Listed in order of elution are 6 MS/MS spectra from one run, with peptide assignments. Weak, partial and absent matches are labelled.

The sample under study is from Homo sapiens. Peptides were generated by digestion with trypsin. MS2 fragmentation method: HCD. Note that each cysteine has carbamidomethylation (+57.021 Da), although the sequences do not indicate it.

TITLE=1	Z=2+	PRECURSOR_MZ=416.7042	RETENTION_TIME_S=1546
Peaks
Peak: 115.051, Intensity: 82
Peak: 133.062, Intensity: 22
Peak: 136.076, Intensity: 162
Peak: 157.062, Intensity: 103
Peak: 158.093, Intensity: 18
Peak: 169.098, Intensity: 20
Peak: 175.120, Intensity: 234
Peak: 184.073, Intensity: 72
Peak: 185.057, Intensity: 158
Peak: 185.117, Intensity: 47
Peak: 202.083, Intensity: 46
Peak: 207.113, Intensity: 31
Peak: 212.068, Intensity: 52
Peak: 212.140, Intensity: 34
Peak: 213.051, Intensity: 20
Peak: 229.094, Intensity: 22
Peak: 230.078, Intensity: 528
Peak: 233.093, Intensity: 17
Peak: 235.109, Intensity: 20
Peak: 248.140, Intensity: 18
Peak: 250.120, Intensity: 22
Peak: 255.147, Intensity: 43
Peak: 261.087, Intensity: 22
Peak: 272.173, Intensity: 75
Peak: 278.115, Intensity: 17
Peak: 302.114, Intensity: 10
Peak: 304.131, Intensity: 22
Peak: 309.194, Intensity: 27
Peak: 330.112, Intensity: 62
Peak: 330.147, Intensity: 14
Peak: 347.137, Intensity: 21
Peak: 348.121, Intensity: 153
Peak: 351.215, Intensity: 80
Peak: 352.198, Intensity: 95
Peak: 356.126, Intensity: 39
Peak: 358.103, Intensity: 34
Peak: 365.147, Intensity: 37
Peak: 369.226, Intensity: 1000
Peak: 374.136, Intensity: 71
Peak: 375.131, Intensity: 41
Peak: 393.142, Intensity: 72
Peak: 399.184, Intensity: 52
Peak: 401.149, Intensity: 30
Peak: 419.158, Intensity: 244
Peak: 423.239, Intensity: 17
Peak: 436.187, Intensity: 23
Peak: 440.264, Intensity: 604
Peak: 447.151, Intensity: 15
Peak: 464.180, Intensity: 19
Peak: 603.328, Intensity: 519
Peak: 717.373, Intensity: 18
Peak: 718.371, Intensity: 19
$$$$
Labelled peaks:
  136.076 immonium Y
  158.093 y1-NH3
  169.098 internal AP
  175.120 y1
  202.083 a2
  207.113 internal YA-CO
  212.068 b2-H2O
  213.051 b2-NH3
  230.078 b2
  235.109 internal YA
  250.120 internal NY-CO
  255.147 y2-NH3
  272.173 y2
  278.115 internal NY
  351.215 y3-H2O
  352.198 y3-NH3
  365.147 a3
  369.226 y3
  375.131 b3-H2O
  393.142 b3
  423.239 y4-NH3
  436.187 a4
  440.264 y4
  447.151 b4-NH3
  464.180 b4
  603.328 y5
  717.373 y6
Ranked matches:
- N(deam)NYAPPR (probable)
Stretches of unproven order: none

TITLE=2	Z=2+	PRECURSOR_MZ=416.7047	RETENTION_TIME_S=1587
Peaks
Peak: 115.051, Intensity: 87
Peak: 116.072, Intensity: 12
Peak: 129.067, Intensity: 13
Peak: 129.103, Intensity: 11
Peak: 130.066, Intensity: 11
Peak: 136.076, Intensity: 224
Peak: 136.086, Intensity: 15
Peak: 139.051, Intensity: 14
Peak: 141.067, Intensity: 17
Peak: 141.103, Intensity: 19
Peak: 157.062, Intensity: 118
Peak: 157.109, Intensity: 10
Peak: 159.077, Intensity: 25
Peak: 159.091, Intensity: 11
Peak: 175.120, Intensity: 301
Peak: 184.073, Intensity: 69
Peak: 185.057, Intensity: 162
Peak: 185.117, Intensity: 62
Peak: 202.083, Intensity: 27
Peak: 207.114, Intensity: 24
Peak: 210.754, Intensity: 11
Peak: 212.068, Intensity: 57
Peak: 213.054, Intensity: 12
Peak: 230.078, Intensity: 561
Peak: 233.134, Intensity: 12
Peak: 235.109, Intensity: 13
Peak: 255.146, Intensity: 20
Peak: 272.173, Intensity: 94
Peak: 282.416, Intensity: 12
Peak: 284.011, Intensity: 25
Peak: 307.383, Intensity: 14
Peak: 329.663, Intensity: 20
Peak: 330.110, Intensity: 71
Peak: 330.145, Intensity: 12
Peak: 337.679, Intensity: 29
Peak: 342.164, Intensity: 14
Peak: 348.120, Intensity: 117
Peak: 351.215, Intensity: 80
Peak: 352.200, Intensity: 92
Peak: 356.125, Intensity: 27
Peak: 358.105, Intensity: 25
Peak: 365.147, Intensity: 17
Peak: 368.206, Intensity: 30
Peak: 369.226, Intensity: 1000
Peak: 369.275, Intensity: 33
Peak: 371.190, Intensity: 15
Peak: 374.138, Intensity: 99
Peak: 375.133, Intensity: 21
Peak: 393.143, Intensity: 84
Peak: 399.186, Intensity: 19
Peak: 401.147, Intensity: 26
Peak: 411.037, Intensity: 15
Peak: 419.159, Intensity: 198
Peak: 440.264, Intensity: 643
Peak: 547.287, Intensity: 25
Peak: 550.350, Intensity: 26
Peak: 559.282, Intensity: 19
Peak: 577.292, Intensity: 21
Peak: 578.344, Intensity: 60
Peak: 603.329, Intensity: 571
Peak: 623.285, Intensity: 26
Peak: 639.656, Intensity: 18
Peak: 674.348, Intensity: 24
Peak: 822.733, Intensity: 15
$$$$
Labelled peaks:
  136.076 immonium Y
  157.109 y1-H2O
  175.120 y1
  202.083 a2
  207.114 internal YA-CO
  212.068 b2-H2O
  213.054 b2-NH3
  230.078 b2
  235.109 internal YA
  255.146 y2-NH3
  272.173 y2
  351.215 y3-H2O
  352.200 y3-NH3
  365.147 a3
  369.226 y3
  375.133 b3-H2O
  393.143 b3
  440.264 y4
  603.329 y5
Ranked matches:
- N(deam)NYAPPR (likely)
- NN(deam)YAPPR (unlikely)

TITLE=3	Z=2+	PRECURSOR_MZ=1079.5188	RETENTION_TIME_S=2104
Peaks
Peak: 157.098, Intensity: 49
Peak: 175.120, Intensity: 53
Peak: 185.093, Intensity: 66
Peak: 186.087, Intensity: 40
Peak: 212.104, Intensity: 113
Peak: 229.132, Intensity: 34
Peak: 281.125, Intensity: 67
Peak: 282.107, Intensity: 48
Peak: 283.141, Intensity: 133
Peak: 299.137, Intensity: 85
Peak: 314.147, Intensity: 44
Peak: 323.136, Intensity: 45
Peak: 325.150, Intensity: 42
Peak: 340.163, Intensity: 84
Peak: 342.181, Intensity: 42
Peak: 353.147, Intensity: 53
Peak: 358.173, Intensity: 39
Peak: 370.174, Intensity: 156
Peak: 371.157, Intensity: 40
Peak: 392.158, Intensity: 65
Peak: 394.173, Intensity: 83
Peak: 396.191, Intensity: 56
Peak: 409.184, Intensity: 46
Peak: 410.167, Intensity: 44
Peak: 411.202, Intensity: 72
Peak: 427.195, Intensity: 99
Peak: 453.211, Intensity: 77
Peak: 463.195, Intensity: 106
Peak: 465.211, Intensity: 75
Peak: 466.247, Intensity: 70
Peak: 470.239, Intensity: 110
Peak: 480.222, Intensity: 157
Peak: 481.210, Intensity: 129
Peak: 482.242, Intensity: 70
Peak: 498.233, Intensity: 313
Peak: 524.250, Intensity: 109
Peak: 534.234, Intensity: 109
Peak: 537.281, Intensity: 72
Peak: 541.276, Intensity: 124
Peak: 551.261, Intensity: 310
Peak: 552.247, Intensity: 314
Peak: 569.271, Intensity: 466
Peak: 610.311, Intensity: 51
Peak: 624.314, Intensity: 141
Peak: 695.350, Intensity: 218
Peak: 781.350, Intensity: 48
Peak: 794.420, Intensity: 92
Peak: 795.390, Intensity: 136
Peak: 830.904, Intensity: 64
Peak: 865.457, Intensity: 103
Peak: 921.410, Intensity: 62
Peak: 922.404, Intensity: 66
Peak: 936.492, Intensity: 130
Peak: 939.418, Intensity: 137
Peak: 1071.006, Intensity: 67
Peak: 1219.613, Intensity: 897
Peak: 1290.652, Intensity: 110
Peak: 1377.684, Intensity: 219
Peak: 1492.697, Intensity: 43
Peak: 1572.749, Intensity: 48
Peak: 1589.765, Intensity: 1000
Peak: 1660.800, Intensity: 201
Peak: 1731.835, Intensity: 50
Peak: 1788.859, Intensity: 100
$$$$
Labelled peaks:
  157.098 a2
  175.120 y1
  185.093 b2
  186.087 internal NA
  212.104 internal PN
  281.125 b3-H2O
  282.107 b3-NH3
  283.141 internal PNA
  299.137 b3
  314.147 internal NAGA
  340.163 internal PNAG
  342.181 a4
  353.147 b4-NH3
  370.174 b4
  371.157 internal APDS
  409.184 b5-H2O
  410.167 b5-NH3
  411.202 internal PNAGA
  427.195 b5
  466.247 y3
  470.239 a6
  480.222 b6-H2O
  481.210 b6-NH3
  482.242 internal PNAGAA
  498.233 b6
  537.281 y4
  541.276 a7
  551.261 b7-H2O
  552.247 b7-NH3
  569.271 b7
  610.311 y12 2+
  624.314 y5
  695.350 y6
  781.350 b9
  794.420 y7
  795.390 y16 2+
  830.904 y17 2+
  865.457 y8
  921.410 b11-H2O
  922.404 b11-NH3
  936.492 y9
  939.418 b11
  1071.006 prec-NH3 2+
  1219.613 y12
  1290.652 y13
  1377.684 y14
  1572.749 y16-NH3
  1589.765 y16
  1660.800 y17
  1731.835 y18
  1788.859 y19
Ranked matches:
- SPNAGAAPDSAPGQ(deam)AAVASAYQR (confident)
Stretches of unproven order: S1-P2, P8-D9, P12-Q14, Y21-Q22

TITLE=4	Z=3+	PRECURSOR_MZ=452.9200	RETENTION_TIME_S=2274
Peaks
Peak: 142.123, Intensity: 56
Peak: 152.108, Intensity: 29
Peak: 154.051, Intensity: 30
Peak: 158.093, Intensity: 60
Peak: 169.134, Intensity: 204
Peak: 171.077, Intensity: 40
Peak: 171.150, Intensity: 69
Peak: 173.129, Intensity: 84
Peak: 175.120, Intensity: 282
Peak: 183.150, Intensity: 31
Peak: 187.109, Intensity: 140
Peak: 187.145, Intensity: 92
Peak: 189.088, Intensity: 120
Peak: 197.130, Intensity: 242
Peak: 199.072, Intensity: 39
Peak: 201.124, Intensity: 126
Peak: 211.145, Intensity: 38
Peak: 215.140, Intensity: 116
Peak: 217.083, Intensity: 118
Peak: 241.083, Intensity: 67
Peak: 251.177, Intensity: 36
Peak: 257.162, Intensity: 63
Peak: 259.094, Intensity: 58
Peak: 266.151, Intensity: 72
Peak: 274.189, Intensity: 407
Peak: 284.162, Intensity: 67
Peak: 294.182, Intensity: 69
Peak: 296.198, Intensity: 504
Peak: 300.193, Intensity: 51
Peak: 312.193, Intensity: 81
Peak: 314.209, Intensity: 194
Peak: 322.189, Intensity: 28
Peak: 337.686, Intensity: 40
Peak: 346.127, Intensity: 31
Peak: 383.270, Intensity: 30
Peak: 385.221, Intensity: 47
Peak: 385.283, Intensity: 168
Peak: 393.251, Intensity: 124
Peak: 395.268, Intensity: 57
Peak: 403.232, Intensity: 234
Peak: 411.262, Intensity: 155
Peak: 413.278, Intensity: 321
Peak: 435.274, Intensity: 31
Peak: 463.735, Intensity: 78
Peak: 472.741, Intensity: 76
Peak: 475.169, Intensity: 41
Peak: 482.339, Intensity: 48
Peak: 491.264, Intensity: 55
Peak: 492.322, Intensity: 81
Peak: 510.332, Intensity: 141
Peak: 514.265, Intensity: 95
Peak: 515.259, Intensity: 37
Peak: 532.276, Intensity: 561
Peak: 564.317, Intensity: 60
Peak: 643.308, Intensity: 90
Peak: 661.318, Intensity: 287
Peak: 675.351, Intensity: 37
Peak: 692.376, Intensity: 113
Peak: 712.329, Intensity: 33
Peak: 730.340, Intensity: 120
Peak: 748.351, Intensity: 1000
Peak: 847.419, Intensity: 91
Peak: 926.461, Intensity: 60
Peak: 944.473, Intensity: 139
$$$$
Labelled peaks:
  158.093 y1-NH3
  173.129 internal TV-CO
  175.120 y1
  187.109 internal VS
  187.145 a2
  189.088 internal SE-CO
  197.130 b2-H2O
  199.072 internal SE-H2O
  201.124 internal TV
  215.140 b2
  217.083 internal SE
  241.083 internal EE-H2O
  257.162 y2-NH3
  259.094 internal EE
  266.151 internal PVS-H2O
  274.189 y2
  284.162 internal PVS
  296.198 b3-H2O
  300.193 internal TVV
  314.209 b3
  346.127 internal SEE
  385.221 y3-H2O
  385.283 a4
  395.268 b4-H2O
  403.232 y3
  413.278 b4
  463.735 y8-H2O 2+
  472.741 y8 2+
  475.169 internal SEEE
  482.339 a5
  492.322 b5-H2O
  510.332 b5
  514.265 y4-H2O
  532.276 y4
  643.308 y5-H2O
  661.318 y5
  730.340 y6-H2O
  748.351 y6
  847.419 y7
  926.461 y8-H2O
  944.473 y8
Ranked matches:
- LTVVPVSEEEVR (confident)
Stretches of unproven order: L1-T2

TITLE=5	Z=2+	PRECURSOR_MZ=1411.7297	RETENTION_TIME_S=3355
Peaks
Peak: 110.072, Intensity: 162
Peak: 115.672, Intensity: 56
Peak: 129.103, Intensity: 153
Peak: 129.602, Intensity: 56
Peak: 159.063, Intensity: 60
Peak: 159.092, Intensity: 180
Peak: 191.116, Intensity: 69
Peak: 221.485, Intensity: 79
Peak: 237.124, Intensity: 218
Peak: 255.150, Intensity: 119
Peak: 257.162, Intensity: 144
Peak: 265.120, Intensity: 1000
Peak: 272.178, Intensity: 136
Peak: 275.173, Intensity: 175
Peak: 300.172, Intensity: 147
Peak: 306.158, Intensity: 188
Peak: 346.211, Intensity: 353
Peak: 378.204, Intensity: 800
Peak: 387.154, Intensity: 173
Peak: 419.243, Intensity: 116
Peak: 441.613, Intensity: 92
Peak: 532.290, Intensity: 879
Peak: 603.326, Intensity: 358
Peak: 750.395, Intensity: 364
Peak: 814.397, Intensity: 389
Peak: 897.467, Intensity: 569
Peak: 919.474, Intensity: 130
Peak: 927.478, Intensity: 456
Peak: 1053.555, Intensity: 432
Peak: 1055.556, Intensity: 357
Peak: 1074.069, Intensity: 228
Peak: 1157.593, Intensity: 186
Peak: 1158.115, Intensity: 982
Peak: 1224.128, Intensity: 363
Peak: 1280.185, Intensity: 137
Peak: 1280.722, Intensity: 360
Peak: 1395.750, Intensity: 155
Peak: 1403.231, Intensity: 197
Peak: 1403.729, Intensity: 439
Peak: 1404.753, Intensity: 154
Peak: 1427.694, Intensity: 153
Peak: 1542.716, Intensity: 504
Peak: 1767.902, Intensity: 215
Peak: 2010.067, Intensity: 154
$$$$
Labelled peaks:
  110.072 immonium H
  129.103 y1-H2O
  159.092 immonium W
  237.124 a2
  257.162 y2-H2O
  265.120 b2
  275.173 y2
  306.158 internal PAH
  346.211 y3
  378.204 b3
  387.154 internal GVDD
  419.243 internal PAHL
  532.290 y4
  603.326 y5
  750.395 y6
  814.397 b7
  897.467 y7
  927.478 b8
  1053.555 y9
  1280.722 y11
  1395.750 y12
  1427.694 b13
  1542.716 b14
  1767.902 y16
Ranked matches:
- TYIMPAHLQTGVDDVKGVFFAWAQK (confident)
Stretches of unproven order: T1-Y2, M4-H7, T10-D13, V15-K16, G17-V18, Q24-K25

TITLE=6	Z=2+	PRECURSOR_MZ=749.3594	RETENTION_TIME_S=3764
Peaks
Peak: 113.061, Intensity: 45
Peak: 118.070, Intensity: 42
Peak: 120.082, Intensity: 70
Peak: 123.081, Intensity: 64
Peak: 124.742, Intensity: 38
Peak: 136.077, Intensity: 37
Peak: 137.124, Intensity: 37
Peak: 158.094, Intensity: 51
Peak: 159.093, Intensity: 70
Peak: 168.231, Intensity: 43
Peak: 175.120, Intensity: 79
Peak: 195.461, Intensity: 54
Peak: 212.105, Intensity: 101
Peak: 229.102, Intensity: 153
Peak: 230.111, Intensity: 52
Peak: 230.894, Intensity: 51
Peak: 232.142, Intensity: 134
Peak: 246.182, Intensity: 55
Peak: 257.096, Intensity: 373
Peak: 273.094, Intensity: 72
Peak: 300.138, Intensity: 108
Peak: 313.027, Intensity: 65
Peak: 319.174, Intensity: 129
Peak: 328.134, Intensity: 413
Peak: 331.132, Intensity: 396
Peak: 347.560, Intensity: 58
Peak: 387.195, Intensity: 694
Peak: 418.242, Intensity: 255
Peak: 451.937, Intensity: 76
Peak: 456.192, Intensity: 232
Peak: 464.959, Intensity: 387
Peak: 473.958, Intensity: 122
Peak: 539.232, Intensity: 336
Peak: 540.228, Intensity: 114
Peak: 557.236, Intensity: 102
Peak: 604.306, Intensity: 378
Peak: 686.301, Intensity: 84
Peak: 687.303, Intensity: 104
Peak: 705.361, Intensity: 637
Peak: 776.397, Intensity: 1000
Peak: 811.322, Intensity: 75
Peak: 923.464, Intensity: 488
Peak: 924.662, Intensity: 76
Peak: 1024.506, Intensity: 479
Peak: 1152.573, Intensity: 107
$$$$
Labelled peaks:
  120.082 immonium F
  158.094 y1-NH3
  175.120 y1
  232.142 y2
  319.174 y3
  418.242 y4
  456.192 b4-H2O
  557.236 b5-H2O
  604.306 y6
  705.361 y7
  776.397 y8
  923.464 y9
  1024.506 y10
Ranked matches:
- CLAQ(deam)TFATGEVSGR (probable)
- CLAQTFATGEVSGR selected as M+1 (unlikely)
Stretches of unproven order: C1-Q4, G9-E10